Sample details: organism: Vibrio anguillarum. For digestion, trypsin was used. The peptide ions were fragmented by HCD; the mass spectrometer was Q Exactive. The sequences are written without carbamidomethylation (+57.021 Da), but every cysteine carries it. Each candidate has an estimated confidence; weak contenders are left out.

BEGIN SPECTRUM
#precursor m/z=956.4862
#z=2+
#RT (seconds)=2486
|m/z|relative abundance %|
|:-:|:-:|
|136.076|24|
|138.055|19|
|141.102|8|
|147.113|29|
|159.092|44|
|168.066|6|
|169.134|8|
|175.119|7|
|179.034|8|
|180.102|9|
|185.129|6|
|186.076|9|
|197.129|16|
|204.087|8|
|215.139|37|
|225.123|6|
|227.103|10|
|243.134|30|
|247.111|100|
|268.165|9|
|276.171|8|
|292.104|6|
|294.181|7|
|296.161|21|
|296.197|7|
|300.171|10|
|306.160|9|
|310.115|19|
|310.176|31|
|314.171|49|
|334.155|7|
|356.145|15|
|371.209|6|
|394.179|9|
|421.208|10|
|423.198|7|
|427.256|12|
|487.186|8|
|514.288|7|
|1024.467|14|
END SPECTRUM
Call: EIALWFKPEEMVEYK
Estimated confidence: probable, 90%
Mods: none | Theoretical neutral mass: 1910.9488 Da | Bond coverage: 6 of 14 | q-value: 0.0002 | Precursor neutral mass: 1910.958 Da | Order taken from the database: E1-I2, W5-K7, P8-E13
Peak assignments: 147.113 y1, 310.176 y2, 1024.467 y8, 243.134 b2, 314.171 b3, 427.256 b4, 421.208 y3-H2O, 225.123 b2-H2O, 296.161 b3-H2O, 215.139 a2, 185.129 int(IA), 227.103 int(PE), 276.171 int(FK), 300.171 int(LW), 306.160 int(WF-CO), 334.155 int(WF), 356.145 int(PEE), 371.209 int(ALW), 487.186 int(PEEM), 136.076 immonium Y, 159.092 immonium W